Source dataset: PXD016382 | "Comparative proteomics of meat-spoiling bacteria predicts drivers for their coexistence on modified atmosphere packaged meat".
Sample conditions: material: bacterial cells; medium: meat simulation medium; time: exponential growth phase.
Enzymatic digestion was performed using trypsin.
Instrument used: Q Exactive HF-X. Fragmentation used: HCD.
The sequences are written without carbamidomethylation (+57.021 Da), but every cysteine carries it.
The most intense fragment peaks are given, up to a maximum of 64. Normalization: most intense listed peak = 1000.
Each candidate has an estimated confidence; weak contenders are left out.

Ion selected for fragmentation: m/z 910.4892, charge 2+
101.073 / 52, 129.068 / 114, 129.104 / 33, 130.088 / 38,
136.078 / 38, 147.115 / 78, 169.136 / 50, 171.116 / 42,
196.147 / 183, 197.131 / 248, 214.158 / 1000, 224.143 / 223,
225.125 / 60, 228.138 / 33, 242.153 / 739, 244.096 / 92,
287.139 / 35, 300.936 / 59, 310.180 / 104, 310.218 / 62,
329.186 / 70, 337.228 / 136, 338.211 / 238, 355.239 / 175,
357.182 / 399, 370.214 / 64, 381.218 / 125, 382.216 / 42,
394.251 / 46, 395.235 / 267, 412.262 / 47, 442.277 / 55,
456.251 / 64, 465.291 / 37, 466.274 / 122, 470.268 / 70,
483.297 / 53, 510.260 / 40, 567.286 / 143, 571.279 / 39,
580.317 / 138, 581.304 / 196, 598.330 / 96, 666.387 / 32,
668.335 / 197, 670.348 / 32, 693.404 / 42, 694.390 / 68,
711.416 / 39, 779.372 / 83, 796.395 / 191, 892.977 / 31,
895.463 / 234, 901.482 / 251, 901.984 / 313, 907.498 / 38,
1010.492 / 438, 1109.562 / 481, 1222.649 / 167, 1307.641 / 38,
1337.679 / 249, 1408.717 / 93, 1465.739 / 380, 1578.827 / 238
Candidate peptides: {"QIIGADIVDVQTGEAYK": 0.99}
Chemical formula: C80H130N20O28
Calculated monoisotopic mass: 1818.9363 Da
Cleavages seen: 15 of 16
Order not shown by the fragments: Q1-I2
Assignments: a1 (101.07), int GA (129.07), y1-H2O (129.10), y1-NH3 (130.09), imm Y (136.08), y1 (147.12), int IG (171.12), a2 (214.16), b2-H2O (224.14), b2-NH3 (225.13), int VQ (228.14), b2 (242.15), int GAD (244.10), int QTG (287.14), y2 (310.18), int VQT (329.19), b3-H2O (337.23), b3-NH3 (338.21), b3 (355.24), int IGAD (357.18), y3 (381.22), b4-H2O (394.25), b4-NH3 (395.24), b4 (412.26), b5-H2O (465.29), b5-NH3 (466.27), b5 (483.30), y4 (510.26), y5 (567.29), b6-H2O (580.32), b6-NH3 (581.30), b6 (598.33), y6 (668.34), b7-H2O (693.40), b7-NH3 (694.39), b7 (711.42), y7-NH3 (779.37), y7 (796.40), y8 (895.46), precursor-H2O²⁺ (901.48), precursor-H2O²⁺ M+1 (901.98), b9-H2O (907.50), y9 (1010.49), y10 (1109.56), y11 (1222.65), y12 (1337.68), y13 (1408.72), y14 (1465.74), y15 (1578.83)